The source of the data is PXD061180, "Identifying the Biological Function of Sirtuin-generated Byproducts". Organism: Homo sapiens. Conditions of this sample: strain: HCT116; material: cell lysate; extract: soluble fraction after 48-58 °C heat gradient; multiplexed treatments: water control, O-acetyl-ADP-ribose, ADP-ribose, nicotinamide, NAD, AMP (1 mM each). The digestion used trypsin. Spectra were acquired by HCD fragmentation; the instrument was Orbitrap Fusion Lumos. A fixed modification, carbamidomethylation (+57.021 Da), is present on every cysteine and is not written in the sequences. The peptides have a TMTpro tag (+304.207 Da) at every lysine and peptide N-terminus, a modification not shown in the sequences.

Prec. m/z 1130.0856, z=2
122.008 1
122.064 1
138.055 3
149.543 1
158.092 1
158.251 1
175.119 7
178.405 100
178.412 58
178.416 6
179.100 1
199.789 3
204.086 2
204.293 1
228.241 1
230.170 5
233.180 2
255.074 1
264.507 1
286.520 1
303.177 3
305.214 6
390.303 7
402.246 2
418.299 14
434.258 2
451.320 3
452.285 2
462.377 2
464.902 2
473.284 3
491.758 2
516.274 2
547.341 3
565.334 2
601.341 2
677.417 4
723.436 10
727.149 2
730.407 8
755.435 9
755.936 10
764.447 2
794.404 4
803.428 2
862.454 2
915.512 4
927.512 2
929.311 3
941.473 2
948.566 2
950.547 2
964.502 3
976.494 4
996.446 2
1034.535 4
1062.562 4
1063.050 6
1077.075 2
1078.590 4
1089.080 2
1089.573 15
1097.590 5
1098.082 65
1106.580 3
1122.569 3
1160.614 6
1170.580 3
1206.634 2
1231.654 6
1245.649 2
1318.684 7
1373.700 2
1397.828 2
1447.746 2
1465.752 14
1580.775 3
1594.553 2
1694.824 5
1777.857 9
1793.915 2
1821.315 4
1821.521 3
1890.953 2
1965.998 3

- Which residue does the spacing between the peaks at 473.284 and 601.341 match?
  Spacing 128.057 -> glutamine (Q), residue mass 128.059.

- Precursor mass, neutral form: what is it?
  A neutral mass of 2258.157 Da follows from (m/z − 1.00728) × 2.

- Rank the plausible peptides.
  1. LM[Oxidation]NDFSAALNNFQAVQR, 90%

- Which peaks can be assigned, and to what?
  175.119 y1+; 303.177 y2+; 402.246 y3+; 473.284 y4+; 601.341 y5+; 862.454 y7+; 976.494 y8+; 1089.573 y9+; 1160.614 y10+; 1231.654 y11+; 1318.684 y12+; 1465.752 y13+; 1580.775 y14+; 1694.824 y15+; 418.299 b1+; 565.334 b2+; 794.404 b4+; 941.473 b5+; 1170.580 b8+; 158.092 y1-NH3+; 1447.746 y13-H2O+; 1777.857 y16-CH4SO+; 730.407 b4-CH4SO+; 964.502 b6-CH4SO+; 1106.580 b8-CH4SO+; 1793.915 b14-CH4SO+; 390.303 a1+; 1098.082 prec-CH4SO++; 305.214 tag ion

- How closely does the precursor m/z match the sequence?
  The calculated value is m/z 1130.0792, and the resulting error is +5.7 ppm.